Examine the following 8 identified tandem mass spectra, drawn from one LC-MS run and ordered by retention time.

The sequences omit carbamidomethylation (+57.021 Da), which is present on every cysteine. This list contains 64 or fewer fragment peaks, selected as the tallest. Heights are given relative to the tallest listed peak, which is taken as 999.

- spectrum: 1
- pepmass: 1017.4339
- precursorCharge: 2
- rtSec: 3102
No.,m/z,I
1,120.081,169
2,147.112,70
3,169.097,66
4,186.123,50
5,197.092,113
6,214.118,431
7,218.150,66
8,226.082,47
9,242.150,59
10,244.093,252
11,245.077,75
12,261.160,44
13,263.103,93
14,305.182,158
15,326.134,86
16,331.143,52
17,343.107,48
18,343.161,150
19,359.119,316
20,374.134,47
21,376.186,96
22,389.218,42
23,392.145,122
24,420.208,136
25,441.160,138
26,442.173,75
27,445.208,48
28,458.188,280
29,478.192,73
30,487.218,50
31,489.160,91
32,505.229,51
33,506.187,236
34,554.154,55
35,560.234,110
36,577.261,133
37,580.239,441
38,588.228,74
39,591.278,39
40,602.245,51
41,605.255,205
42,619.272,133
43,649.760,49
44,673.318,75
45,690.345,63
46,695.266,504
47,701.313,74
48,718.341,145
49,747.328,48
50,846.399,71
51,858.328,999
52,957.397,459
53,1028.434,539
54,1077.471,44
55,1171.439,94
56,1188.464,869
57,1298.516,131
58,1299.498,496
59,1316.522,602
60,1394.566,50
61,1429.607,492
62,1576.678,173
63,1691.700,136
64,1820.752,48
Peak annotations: 147.112 is y1+; 218.150 is y2+; 305.182 is y3+; 420.208 is y4+; 580.239 is y5+; 695.266 is y6+; 858.328 is y7+; 957.397 is y8+; 1028.434 is y9+; 1188.464 is y10+; 1316.522 is y11+; 1429.607 is y12+; 1576.678 is y13+; 1691.700 is y14+; 1820.752 is y15+; 214.118 is b2+; 343.161 is b3+; 458.188 is b4+; 605.255 is b5+; 718.341 is b6+; 846.399 is b7+; 1077.471 is b9+; 1171.439 is y10-NH3+; 1298.516 is y11-H2O+; 1299.498 is y11-NH3+; 649.760 is y11-H2O++; 197.092 is b2-NH3+; 326.134 is b3-NH3+; 441.160 is b4-NH3+; 588.228 is b5-NH3+; 701.313 is b6-NH3+; 186.123 is a2+; 577.261 is a5+; 690.345 is a6+; 226.082 is int(NE-H2O); 242.150 is int(LQ); 244.093 is int(NE); 245.077 is int(ED); 261.160 is int(FL); 263.103 is int(DF); 331.143 is int(CAV); 359.119 is int(NED); 374.134 is int(EDF-H2O); 376.186 is int(DFL); 389.218 is int(FLQ); 392.145 is int(EDF); 505.229 is int(EDFL); 506.187 is int(NEDF); 554.154 is int(YDCD); 120.081 is imm(F)
ID: VNEDFLQCAVYDCDSAK
Confidence: 99%
Precursor mass error: +1.3 ppm

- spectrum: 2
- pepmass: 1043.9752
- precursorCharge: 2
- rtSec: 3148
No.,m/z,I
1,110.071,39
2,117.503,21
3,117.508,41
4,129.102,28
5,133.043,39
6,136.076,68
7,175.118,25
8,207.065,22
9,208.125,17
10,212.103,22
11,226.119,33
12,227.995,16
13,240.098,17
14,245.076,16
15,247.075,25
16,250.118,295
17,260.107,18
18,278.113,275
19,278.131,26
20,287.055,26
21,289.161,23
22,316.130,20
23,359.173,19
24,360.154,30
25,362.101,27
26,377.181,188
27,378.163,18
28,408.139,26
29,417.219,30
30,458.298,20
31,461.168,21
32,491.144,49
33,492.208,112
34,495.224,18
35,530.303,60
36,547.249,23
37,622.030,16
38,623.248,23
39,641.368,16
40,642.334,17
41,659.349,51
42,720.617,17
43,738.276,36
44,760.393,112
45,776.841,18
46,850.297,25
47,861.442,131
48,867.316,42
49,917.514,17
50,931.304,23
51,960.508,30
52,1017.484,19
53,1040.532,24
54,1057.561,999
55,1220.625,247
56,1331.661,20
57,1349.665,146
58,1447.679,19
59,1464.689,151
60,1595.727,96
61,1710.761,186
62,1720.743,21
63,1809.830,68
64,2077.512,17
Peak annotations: 175.118 is y1+; 289.161 is y2+; 417.219 is y3+; 530.303 is y4+; 659.349 is y5+; 760.393 is y6+; 861.442 is y7+; 960.508 is y8+; 1057.561 is y9+; 1220.625 is y10+; 1349.665 is y11+; 1464.689 is y12+; 1595.727 is y13+; 1710.761 is y14+; 1809.830 is y15+; 278.113 is b2+; 377.181 is b3+; 492.208 is b4+; 623.248 is b5+; 738.276 is b6+; 867.316 is b7+; 1040.532 is y9-NH3+; 1331.661 is y11-H2O+; 1447.679 is y12-NH3+; 359.173 is b3-H2O+; 360.154 is b3-NH3+; 850.297 is b7-NH3+; 250.118 is a2+; 245.076 is int(DE); 247.075 is int(DM); 362.101 is int(DMD); 378.163 is int(YVD); 408.139 is int(DEY); 461.168 is int(VDMD); 491.144 is int(DMDE); 136.076 is imm(Y)
ID: NYVDMDEYPVTTELQNR
Confidence: 99%
Precursor mass error: +2.2 ppm

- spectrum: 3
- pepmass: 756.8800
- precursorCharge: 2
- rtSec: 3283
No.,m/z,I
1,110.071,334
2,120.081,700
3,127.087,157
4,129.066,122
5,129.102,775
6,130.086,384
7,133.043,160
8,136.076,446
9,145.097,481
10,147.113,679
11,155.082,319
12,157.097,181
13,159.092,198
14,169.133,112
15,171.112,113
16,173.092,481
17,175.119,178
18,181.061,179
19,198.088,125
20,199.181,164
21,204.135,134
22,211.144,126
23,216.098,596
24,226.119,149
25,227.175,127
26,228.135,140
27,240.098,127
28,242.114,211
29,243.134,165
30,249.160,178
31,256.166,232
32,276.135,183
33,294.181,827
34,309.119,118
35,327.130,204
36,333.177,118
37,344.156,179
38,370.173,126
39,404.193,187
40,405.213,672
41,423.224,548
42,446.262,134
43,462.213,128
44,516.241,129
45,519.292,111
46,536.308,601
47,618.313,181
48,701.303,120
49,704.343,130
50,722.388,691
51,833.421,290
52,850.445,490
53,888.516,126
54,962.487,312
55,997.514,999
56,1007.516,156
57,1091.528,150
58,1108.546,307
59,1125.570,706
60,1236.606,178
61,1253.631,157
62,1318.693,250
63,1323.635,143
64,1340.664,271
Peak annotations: 147.113 is y1+; 294.181 is y2+; 423.224 is y3+; 536.308 is y4+; 722.388 is y5+; 850.445 is y6+; 997.514 is y7+; 1125.570 is y8+; 1253.631 is y9+; 1340.664 is y10+; 173.092 is b2+; 516.241 is b5+; 129.102 is y1-H2O+; 130.086 is y1-NH3+; 405.213 is y3-H2O+; 833.421 is y6-NH3+; 1108.546 is y8-NH3+; 1236.606 is y9-NH3+; 618.313 is y9-H2O++; 1323.635 is y10-NH3+; 155.082 is b2-H2O+; 242.114 is b3-H2O+; 370.173 is b4-H2O+; 145.097 is a2+; 198.088 is int(SQ-H2O); 216.098 is int(SQ); 243.134 is int(IE); 276.135 is int(QF); 344.156 is int(SQQ); 404.193 is int(QQF); 462.213 is int(FQW); 120.081 is imm(F); 159.092 is imm(W)
ID: ATSQQFQWIEFK
Confidence: 99%
Precursor mass error: +3.0 ppm

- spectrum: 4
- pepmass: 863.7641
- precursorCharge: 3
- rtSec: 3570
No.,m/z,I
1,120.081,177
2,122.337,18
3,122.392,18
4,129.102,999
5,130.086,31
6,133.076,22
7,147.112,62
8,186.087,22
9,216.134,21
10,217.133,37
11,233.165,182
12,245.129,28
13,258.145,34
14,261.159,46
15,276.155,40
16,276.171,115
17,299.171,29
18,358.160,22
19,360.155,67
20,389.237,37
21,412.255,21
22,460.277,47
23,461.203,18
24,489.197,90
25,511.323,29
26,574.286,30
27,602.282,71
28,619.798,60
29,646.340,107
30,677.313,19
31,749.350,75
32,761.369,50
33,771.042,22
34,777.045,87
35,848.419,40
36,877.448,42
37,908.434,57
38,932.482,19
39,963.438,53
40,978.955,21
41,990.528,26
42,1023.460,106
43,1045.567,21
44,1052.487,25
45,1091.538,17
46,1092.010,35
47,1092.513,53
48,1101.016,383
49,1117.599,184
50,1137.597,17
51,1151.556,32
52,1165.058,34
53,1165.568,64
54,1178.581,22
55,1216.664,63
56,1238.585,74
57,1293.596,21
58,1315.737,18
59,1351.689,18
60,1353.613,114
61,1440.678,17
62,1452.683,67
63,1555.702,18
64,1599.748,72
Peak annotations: 147.112 is y1+; 276.155 is y2+; 389.237 is y3+; 460.277 is y4+; 646.340 is y6+; 761.369 is y7+; 908.434 is y8+; 1023.460 is y9+; 1151.556 is y10+; 1238.585 is y11+; 619.798 is y11++; 1353.613 is y12+; 677.313 is y12++; 1452.683 is y13+; 1599.748 is y14+; 978.955 is y17++; 1052.487 is y18++; 1165.058 is y20++; 777.045 is y20+++; 261.159 is b2+; 877.448 is b7+; 990.528 is b8+; 1137.597 is b9+; 1351.689 is b11+; 1101.016 is b19++; 129.102 is y1-H2O+; 130.086 is y1-NH3+; 258.145 is y2-H2O+; 1092.010 is b19-H2O++; 1092.513 is b19-NH3++; 233.165 is a2+; 216.134 is int(SK); 217.133 is int(PF-CO); 245.129 is int(PF); 276.171 is int(FK); 358.160 is int(DEL); 360.155 is int(PFD); 489.197 is int(PFDE); 602.282 is int(PFDEL); 749.350 is int(PFDELF); 120.081 is imm(F); 1165.568 is y20++ iso1
ID: LFKPFDELFVDSKDFDGEALEK
Confidence: 99%
Precursor mass error: +0.7 ppm

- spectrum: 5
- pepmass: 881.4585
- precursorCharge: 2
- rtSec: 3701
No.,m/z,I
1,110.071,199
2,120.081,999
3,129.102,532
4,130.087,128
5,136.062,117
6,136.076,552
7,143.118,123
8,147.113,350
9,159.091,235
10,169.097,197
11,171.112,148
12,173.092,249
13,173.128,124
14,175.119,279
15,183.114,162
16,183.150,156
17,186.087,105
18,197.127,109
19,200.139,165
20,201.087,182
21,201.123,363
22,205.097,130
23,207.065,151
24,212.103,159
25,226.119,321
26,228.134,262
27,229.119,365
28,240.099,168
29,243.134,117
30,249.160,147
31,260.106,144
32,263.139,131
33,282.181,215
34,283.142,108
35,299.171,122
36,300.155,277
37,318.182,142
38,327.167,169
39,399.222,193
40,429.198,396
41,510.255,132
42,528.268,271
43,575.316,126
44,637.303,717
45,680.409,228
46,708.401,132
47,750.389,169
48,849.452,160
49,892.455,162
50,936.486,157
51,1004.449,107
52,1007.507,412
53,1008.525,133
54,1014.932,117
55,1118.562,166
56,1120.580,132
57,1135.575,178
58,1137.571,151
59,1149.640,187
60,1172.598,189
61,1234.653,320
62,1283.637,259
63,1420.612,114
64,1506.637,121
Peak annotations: 147.113 is y1+; 637.303 is y5+; 750.389 is y6+; 849.452 is y7+; 936.486 is y8+; 1135.575 is y10+; 1234.653 is y11+; 229.119 is b2+; 300.155 is b3+; 429.198 is b4+; 528.268 is b5+; 129.102 is y1-H2O+; 130.087 is y1-NH3+; 1118.562 is y10-NH3+; 510.255 is b5-H2O+; 201.123 is a2+; 299.171 is int(VQA); 399.222 is int(VAEV); 120.081 is imm(F)
ID: EVAEVVQASVLPDMFK
Confidence: 99%
Precursor mass error: +0.3 ppm

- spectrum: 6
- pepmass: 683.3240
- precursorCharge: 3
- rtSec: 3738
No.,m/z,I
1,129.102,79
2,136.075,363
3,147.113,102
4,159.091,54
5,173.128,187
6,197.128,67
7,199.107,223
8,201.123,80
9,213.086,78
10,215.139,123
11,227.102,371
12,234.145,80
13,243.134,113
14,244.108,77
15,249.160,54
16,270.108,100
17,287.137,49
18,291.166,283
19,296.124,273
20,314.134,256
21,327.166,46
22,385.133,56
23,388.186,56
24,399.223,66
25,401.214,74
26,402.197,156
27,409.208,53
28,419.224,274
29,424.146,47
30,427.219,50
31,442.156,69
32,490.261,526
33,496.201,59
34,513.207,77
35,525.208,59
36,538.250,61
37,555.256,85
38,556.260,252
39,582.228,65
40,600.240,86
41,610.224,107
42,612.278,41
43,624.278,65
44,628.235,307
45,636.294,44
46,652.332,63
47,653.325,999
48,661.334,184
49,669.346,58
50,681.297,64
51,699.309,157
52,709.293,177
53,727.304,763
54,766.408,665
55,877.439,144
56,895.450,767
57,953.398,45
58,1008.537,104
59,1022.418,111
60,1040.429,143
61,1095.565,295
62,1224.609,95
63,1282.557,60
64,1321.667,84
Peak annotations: 147.113 is y1+; 234.145 is y2+; 291.166 is y3+; 419.224 is y4+; 490.261 is y5+; 653.325 is y6+; 327.166 is y6++; 766.408 is y7+; 895.450 is y8+; 1008.537 is y9+; 1095.565 is y10+; 1224.609 is y11+; 1321.667 is y12+; 661.334 is y12++; 270.108 is b3+; 385.133 is b4+; 442.156 is b5+; 628.235 is b6+; 727.304 is b7+; 953.398 is b9+; 1040.429 is b10+; 1282.557 is b12+; 129.102 is y1-H2O+; 401.214 is y4-H2O+; 402.197 is y4-NH3+; 636.294 is y6-NH3+; 877.439 is y8-H2O+; 652.332 is y12-H2O++; 424.146 is b5-H2O+; 610.224 is b6-H2O+; 709.293 is b7-H2O+; 1022.418 is b10-H2O+; 600.240 is a6+; 699.309 is a7+; 173.128 is int(SI-CO); 197.128 is int(VP); 199.107 is int(PE-CO); 201.123 is int(SI); 213.086 is int(PD); 215.139 is int(IE-CO); 227.102 is int(PE); 243.134 is int(IE); 244.108 is int(GW); 296.124 is int(PES-H2O); 314.134 is int(PES); 427.219 is int(PESI); 555.256 is int(PDGWV); 556.260 is int(PESIE); 669.346 is int(PESIEI); 136.075 is imm(Y); 159.091 is imm(W)
ID: DGPDGWVPESIEIYAQGSK
Confidence: 99%
Precursor mass error: -1.6 ppm

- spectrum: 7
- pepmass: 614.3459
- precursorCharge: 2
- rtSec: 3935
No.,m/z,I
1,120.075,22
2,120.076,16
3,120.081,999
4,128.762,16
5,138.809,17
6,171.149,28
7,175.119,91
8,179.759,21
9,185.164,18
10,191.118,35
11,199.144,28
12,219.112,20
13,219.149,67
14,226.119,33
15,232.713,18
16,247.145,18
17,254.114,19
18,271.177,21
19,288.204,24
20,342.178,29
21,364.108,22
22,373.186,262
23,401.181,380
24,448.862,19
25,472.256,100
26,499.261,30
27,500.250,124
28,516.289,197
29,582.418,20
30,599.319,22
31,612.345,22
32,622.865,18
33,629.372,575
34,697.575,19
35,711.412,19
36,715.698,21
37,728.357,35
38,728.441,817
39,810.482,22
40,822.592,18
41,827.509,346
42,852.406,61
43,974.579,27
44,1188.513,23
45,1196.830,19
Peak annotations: 175.119 is y1+; 288.204 is y2+; 516.289 is y4+; 629.372 is y5+; 728.441 is y6+; 827.509 is y7+; 974.579 is y8+; 254.114 is b3+; 401.181 is b4+; 500.250 is b5+; 599.319 is b6+; 271.177 is y2-NH3+; 499.261 is y4-NH3+; 612.345 is y5-NH3+; 711.412 is y6-NH3+; 810.482 is y7-NH3+; 226.119 is a3+; 373.186 is a4+; 472.256 is a5+; 171.149 is int(VV-CO); 191.118 is int(AF-CO); 199.144 is int(VV); 219.112 is int(AF); 219.149 is int(FV-CO); 247.145 is int(FV); 342.178 is int(INN); 120.081 is imm(F)
ID: [-17.0265]-QAAFVVINNLR
Confidence: 99%
Precursor mass error: +0.1 ppm

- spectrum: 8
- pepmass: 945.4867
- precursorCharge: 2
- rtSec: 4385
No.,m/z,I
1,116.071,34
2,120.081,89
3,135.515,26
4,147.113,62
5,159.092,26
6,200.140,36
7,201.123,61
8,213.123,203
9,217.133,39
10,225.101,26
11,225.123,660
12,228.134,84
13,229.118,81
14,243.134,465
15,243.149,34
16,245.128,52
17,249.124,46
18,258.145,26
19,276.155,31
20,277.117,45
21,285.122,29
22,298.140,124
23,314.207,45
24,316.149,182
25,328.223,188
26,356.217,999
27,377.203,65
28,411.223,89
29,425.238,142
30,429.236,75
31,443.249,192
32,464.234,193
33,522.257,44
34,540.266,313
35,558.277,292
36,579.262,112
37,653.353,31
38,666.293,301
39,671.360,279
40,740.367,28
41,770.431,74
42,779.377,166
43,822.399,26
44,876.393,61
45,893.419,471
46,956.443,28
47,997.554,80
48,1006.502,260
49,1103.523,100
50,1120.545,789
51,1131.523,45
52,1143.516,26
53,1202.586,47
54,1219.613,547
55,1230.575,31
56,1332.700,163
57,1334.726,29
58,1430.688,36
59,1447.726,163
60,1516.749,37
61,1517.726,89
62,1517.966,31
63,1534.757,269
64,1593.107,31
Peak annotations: 147.113 is y1+; 276.155 is y2+; 377.203 is y3+; 464.234 is y4+; 579.262 is y5+; 666.293 is y6+; 779.377 is y7+; 893.419 is y8+; 1006.502 is y9+; 1120.545 is y10+; 1219.613 is y11+; 1332.700 is y12+; 1447.726 is y13+; 1534.757 is y14+; 243.134 is b2+; 356.217 is b3+; 443.249 is b4+; 558.277 is b5+; 671.360 is b6+; 770.431 is b7+; 997.554 is b9+; 258.145 is y2-H2O+; 876.393 is y8-NH3+; 1103.523 is y10-NH3+; 1202.586 is y11-NH3+; 1430.688 is y13-NH3+; 1516.749 is y14-H2O+; 1517.726 is y14-NH3+; 225.123 is b2-H2O+; 425.238 is b4-H2O+; 540.266 is b5-H2O+; 653.353 is b6-H2O+; 328.223 is a3+; 200.140 is int(NL-CO); 201.123 is int(LS); 228.134 is int(NL); 229.118 is int(DL); 298.140 is int(LSD-H2O); 314.207 is int(LLS); 316.149 is int(LSD); 429.236 is int(LLSD)
ID: [+42.0106]-SLLSDLVNLNLSDSTEK
Confidence: 99%
Precursor mass error: -2.2 ppm

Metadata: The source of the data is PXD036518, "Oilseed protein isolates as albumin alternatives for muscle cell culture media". Alkaline extraction (pH 12.5), acid precipitation (pH 4.5), resolubilization at pH 7.2, 3 kDa ultrafiltration; DTT/IAA, S-trap trypsin digestion; nanoLC C18 100-min gradient, Orbitrap Exploris 480 DDA. Sample conditions: organism: Brassica napus; material: rapeseed protein isolate; extract: alkaline extraction, acid precipitation, soluble at pH 7.2, ultrafiltration 3 kDa. Enzymatic digestion was performed using trypsin. Measured on Orbitrap Exploris 480 (HCD).